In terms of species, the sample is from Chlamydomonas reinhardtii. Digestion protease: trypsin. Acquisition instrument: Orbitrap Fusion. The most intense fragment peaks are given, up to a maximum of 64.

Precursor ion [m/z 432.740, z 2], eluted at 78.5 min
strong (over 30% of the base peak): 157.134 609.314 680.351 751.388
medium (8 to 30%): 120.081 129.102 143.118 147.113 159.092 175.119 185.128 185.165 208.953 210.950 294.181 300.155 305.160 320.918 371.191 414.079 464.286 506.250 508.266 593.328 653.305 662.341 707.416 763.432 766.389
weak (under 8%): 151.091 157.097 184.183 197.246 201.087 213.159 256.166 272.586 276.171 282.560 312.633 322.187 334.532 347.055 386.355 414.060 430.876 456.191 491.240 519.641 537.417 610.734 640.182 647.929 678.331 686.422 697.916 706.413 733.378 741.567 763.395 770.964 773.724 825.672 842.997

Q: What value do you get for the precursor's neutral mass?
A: Subtract 1.00728 from the m/z and multiply the result by 2: 863.465 Da.

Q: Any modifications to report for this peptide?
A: Negative.

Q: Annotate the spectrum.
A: y1+ +R (175.119) | y2+ +F (322.187) | y3+ +W (508.266) | y4+ +T (609.314) | y4++ (305.160) | y5+ +A (680.351) | y6+ +A (751.388) | b2+ +LA (185.128) | b3+ +A (256.166) | y3-NH3+ (491.240) | y5-H2O+ (662.341) | y6-H2O+ (733.378) | a2+ (157.134) | F immonium (120.081) | W immonium (159.092)

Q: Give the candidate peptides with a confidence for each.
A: LAATWFR
Confidence in the match: 0.99
Next best: none